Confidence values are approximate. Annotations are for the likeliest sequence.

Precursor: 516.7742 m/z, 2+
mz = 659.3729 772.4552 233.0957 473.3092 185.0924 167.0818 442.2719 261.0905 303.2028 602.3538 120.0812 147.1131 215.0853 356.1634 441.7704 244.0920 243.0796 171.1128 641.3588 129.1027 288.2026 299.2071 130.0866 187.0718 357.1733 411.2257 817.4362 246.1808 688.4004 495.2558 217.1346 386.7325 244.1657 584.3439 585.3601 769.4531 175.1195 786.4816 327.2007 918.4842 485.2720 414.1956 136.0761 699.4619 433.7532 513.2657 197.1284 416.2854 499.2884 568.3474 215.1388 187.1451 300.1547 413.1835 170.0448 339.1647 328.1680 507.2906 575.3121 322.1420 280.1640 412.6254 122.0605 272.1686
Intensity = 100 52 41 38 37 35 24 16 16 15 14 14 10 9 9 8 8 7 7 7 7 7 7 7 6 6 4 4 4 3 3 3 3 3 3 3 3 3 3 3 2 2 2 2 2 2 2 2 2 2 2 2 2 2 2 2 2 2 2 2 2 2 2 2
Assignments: y1 +K = 147.1131, y2 +V = 246.1808, y3 +G = 303.2028, y4 +L = 416.2854, y5 +G = 473.3092, y6 +E = 602.3538, y7 +G = 659.3729, y8 +L = 772.4552, y8^2+ = 386.7325, b2 +EM = 261.0905, y1-H2O = 129.1027, y1-NH3 = 130.0866, y6-H2O = 584.3439, y7-H2O = 641.3588, b2-H2O = 243.0796, b3-H2O = 356.1634, b4-H2O = 413.1835, a2 = 233.0957, int(LG) = 171.1128, int(GE) = 187.0718, int(GEG) = 244.0920, int(LGE) = 300.1547, int(GLGV) = 327.2007
Best hit: EMLGEGLGVK
Chance of being right: 99%
Calculated monoisotopic mass: 1031.5321 Da
Precursor mass error: +1.7 ppm
Cleavages seen: 8 of 9
Neutral mass: 1031.534 Da
Order not fixed by the main ion series: E1-M2

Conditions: The sample material stems from Homo sapiens. Fragmentation: HCD.